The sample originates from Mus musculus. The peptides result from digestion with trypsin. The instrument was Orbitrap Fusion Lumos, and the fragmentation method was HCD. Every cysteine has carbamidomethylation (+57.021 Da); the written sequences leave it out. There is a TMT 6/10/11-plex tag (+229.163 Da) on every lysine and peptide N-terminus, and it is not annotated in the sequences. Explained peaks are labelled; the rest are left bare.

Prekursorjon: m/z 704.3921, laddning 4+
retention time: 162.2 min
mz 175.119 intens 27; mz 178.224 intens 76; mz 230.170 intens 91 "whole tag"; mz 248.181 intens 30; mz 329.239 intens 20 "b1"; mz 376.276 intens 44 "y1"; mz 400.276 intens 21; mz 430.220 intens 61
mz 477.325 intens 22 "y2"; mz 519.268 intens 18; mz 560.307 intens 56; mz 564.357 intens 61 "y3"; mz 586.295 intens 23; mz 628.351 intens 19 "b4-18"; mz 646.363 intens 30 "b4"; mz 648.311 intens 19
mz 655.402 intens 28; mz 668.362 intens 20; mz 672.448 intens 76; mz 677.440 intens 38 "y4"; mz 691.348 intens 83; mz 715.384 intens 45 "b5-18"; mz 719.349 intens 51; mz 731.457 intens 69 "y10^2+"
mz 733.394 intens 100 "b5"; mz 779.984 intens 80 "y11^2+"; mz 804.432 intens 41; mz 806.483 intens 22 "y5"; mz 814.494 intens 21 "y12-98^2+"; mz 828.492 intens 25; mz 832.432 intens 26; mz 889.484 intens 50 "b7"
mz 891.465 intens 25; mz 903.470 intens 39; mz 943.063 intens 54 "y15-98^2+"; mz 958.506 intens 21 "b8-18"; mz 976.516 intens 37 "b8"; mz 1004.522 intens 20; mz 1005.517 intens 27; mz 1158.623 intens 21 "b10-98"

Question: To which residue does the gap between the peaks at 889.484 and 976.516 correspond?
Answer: Difference 87.032, in line with serine (S) (residue mass 87.032).

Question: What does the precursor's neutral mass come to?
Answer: 2813.539 Da, found by subtracting 1.00728 from the m/z and multiplying the difference by 4.

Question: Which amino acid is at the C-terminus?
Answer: K = lysine.

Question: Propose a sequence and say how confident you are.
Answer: VESTSVGSIS[Phospho]PGGAKLEISTK, 0.99

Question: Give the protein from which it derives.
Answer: Band 4.1-like protein 3 (Epb41l3, Q9WV92), residues 795 to 815.

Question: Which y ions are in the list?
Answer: y1, y2, y3, y4, y5, y10 and y11.